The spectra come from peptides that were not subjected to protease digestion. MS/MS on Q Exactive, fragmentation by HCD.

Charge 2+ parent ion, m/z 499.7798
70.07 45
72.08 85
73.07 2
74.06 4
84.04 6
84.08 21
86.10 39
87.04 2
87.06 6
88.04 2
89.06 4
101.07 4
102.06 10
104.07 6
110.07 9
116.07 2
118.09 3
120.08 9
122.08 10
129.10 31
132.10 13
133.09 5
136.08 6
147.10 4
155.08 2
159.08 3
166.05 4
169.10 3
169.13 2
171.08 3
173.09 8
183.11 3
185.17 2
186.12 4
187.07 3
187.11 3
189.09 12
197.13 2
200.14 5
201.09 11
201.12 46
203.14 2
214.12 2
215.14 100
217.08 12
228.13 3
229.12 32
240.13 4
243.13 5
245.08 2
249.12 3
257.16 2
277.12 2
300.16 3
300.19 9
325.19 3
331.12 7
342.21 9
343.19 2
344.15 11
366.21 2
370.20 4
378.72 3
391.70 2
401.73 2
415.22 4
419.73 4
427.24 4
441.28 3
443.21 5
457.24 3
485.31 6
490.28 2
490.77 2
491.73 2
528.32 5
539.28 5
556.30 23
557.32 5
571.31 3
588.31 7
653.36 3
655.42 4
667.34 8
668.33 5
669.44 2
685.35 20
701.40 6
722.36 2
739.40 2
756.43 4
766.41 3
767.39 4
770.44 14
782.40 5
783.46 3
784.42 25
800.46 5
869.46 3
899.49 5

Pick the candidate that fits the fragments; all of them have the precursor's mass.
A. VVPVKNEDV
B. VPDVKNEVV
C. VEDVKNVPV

C, peptide VEDVKNVPV.

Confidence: 0.99
Identified fragments: 215.14 y2, 72.08 immonium V, 201.12 a2, 70.07 immonium P, 229.12 b2, 784.42 b7, 84.08 immonium K-NH3, 685.35 b6, 770.44 y7, 217.08 internal-ED-CO, 344.15 b3, 102.06 immonium E, 342.21 internal-VKN, 667.34 b6-H2O, 87.06 immonium N, 84.04 immonium E-H2O, 899.49 y8, 668.33 b6-NH3, 443.21 b4, 186.12 internal-NV-CO, 767.39 b7-NH3, 756.43 a7, 655.42 y6, 415.22 a4, 441.28 internal-VKNV, 457.24 internal-DVKN, 571.31 b5, 766.41 b7-H2O, 118.09 y1, 490.77 p-H2O++, 214.12 internal-NV, 245.08 internal-ED, 197.13 y2-H2O, 88.04 immonium D